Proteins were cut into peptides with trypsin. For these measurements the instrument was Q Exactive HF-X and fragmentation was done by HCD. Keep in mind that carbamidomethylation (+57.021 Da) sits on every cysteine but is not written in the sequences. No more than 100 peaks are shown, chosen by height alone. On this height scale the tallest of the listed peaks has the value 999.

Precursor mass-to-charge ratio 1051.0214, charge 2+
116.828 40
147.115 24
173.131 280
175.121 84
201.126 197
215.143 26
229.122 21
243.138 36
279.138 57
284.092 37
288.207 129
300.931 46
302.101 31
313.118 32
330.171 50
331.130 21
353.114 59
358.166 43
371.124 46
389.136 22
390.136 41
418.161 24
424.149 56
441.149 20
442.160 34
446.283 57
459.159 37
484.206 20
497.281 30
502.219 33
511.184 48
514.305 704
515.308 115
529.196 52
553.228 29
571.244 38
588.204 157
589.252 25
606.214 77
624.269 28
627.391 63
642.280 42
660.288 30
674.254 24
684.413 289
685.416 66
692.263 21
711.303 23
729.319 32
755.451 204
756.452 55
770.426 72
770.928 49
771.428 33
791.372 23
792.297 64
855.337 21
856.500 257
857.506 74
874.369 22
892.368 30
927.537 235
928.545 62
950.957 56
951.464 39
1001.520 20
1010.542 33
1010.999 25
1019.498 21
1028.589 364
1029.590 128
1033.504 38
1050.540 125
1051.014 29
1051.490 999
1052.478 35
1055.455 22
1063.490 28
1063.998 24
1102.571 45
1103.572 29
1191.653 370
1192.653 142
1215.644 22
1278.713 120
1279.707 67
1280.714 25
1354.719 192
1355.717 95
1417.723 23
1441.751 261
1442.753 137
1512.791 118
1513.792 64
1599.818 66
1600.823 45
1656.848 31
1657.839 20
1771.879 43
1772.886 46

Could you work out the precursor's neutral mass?
Evaluating 2 × (m/z − 1.00728) gives 2100.028 Da.

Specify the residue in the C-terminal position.
That is arginine (R).

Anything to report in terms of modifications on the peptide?
Yes, specifically deamidation on N4.

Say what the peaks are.
y1+ +R: 175.121
y2+ +L: 288.207
y4+ +PE: 514.305
y5+ +L: 627.391
y6+ +G: 684.413
y7+ +A: 755.451
y8+ +T: 856.500
y9+ +A: 927.537
y10+ +T: 1028.589
y11+ +Y: 1191.653
y12+ +Y: 1354.719
y13+ +S: 1441.751
y14+ +A: 1512.791
y15+ +S: 1599.818
y16+ +G: 1656.848
y17+ +N[Deamidated]: 1771.879
y18++ +E: 950.957
b2+ +SI: 201.126
b3+ +E: 330.171
b5+ +N[Deamidated]G: 502.219
b6+ +S: 589.252
b7+ +A: 660.288
y4-NH3+: 497.281
b5-H2O+: 484.206
b6-H2O+: 571.244
b7-H2O+: 642.280
b8-H2O+: 729.319
b10-H2O+: 1055.455
a2+: 173.131
int. IE-CO: 215.143
int. IE: 243.138
int. EN[Deamidated]G-H2O: 284.092
int. EN[Deamidated]G: 302.101
int. N[Deamidated]GSA: 331.130
int. IEN[Deamidated]: 358.166
int. EN[Deamidated]GS: 389.136
y4+ isotope: 515.308
y6+ isotope: 685.416
y7+ isotope: 756.452
y8+ isotope: 857.506
y9+ isotope: 928.545
y18++ isotope: 951.464
y10+ isotope: 1029.590
y11+ isotope: 1192.653
y12+ isotope: 1355.717
y13+ isotope: 1442.753
y14+ isotope: 1513.792
y15+ isotope: 1600.823
y16+ isotope: 1657.839
y17+ isotope: 1772.886

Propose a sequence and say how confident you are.
SIEN[Deamidated]GSASYYTATAGLPELR, almost certain

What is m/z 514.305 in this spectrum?
It is y4+ at m/z 514.305: the last 4 residues (PELR), charge 1+.